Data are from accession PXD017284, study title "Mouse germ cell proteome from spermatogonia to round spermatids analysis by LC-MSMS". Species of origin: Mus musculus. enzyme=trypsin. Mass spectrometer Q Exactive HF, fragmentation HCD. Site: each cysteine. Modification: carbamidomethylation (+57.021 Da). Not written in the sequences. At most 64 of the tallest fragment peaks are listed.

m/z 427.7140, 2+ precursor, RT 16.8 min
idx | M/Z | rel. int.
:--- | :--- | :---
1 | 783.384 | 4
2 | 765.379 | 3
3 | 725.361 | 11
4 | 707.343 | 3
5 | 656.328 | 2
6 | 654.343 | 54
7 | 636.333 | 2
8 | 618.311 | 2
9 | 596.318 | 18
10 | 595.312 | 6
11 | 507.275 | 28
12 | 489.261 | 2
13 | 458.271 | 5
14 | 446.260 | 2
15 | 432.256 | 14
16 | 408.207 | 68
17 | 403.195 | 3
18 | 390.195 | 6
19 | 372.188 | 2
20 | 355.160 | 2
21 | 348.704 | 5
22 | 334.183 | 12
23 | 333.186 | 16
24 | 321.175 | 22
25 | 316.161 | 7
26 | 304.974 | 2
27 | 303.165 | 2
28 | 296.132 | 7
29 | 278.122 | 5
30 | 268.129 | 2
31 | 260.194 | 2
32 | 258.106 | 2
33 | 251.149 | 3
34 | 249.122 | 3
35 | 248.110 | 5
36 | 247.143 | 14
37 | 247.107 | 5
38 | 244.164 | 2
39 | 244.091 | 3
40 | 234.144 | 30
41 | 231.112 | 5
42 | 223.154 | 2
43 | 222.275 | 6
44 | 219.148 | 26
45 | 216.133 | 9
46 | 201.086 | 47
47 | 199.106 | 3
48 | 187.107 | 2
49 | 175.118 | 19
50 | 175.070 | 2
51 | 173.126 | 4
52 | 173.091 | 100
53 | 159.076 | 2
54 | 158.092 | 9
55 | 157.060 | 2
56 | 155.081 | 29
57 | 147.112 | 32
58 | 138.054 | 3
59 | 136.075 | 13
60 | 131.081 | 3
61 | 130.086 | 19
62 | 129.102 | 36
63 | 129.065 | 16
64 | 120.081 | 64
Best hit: AEFVSSSK, 99%
Monoisotopic mass: 853.4181 Da | Intensity explained: 69% | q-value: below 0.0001 | Protein: Leucine zipper transcription factor-like protein 1 (Lztfl1, Q9JHQ5) | Position in protein: 120-127 | Protein's organism: Mus musculus | Observed mass: 853.413 Da
Matched peaks: 120.081 (imm. F), 129.102 (y_1-18), 130.086 (y_1-17), 147.112 (y_1), 157.060 (int. SS-18), 173.091 (a_2), 175.070 (int. SS), 187.107 (int. VS), 201.086 (b_2), 216.133 (y_2-18), 219.148 (int. FV-28), 234.144 (y_2), 247.143 (int. FV), 303.165 (y_3-18), 321.175 (y_3), 390.195 (y_4-18), 408.207 (y_4), 489.261 (y_5-18), 507.275 (y_5), 636.333 (y_6-18), 654.343 (y_6), 765.379 (y_7-18), 783.384 (y_7)